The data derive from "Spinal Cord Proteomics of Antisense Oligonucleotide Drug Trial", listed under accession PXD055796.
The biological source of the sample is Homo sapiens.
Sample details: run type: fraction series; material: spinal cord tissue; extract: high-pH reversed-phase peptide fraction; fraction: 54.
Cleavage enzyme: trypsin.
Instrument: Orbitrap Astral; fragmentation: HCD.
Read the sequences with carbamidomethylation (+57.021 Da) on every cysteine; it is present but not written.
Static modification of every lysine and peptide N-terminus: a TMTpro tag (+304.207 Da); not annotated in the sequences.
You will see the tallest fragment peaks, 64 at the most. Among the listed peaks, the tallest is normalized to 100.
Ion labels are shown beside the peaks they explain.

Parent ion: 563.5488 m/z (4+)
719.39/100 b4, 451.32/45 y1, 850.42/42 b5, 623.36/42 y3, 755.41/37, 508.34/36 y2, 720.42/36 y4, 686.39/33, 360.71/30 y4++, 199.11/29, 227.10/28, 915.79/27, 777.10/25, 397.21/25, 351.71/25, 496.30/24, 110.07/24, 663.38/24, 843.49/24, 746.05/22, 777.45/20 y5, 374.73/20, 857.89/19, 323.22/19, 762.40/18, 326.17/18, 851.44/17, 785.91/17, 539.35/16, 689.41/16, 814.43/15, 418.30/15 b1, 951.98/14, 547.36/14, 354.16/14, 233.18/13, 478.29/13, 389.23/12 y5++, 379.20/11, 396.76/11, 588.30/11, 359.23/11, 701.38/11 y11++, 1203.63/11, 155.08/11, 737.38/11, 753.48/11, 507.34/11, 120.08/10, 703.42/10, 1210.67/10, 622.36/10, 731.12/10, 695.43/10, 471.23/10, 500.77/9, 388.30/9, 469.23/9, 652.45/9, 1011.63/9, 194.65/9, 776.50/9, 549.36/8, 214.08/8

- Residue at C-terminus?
  Lysine, K.

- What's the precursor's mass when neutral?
  Neutral mass = 4 × (m/z − 1.00728) = 2250.166 Da.

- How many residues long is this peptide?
  Length: 16 residues.

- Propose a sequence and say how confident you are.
  LDADMPEVAVEGPN[Deamidated]GK
Confidence in the match: secure, 99%
Competing matches: none found

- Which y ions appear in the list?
  y1, y2, y3, y4, y5 and y11.

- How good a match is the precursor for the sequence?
  That is an error of -1.7 ppm, since the calculated m/z is 563.5498.